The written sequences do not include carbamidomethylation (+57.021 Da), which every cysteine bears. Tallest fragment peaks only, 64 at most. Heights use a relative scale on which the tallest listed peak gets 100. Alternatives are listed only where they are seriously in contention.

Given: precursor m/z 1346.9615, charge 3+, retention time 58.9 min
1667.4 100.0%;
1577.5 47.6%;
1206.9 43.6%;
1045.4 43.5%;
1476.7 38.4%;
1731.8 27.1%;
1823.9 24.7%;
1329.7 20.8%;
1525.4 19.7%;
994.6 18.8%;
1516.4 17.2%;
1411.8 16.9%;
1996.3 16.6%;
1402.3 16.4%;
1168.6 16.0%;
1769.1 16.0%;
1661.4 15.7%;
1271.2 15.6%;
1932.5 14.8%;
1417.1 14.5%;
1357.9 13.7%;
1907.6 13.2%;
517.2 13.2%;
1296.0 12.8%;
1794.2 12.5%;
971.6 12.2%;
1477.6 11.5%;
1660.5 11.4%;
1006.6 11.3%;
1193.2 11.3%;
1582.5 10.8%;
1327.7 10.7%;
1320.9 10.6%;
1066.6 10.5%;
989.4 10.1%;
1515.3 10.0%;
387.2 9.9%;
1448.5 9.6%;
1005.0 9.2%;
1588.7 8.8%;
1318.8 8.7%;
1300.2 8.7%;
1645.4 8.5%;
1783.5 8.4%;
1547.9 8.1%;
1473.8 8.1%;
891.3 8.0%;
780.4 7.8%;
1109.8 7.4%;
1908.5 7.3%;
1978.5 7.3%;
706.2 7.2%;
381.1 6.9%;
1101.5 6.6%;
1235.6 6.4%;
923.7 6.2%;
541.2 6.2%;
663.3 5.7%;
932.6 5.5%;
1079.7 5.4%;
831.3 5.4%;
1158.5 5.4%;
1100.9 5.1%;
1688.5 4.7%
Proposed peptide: EVYGKEPWECEEEELAEILQEELPDAEKYEINK
P(correct): 0.90
Other candidates: none close
Calculated monoisotopic mass: 4037.8616 Da
Precursor error: +0.3 ppm
Cleavages seen: 11 of 32
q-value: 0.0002
Protein: Phosphodiesterase (Pde6a, D3Z8C9)
Position in protein: 473-505
Protein's organism: Rattus norvegicus
Residues whose order the peaks leave open: E1-V2, Y3-K5, E9-L15, A16-Q20, E22-L23, P24-D25, A26-Y29, E30-K33
Peak identities:
706.2	b6
989.4	b8
994.6	y8
1045.4	b17-H2O 2+
1066.6	y18 2+
1079.7	y26 3+
1101.5	b9-NH3
1158.5	b19-H2O 2+
1206.9	y10
1271.2	y31 3+
1296.0	b21 2+
1417.1	b23 2+
1448.5	y12
1525.4	y25 2+
1577.5	y13
1667.4	y27 2+
1731.8	y28 2+
1769.1	b29 2+
1907.6	b15
1908.5	b15 isotope

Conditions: Sample organism: Rattus norvegicus. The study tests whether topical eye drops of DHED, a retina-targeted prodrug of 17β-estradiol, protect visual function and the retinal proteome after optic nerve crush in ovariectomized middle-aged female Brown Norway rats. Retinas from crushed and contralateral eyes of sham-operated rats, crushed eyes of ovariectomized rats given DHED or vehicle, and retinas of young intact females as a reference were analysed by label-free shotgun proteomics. Sample details: strain: Brown Norway; material: retina. Digestion was done with trypsin. The data come from LTQ Orbitrap Velos. Fragment m/z values are accurate only to about 0.5.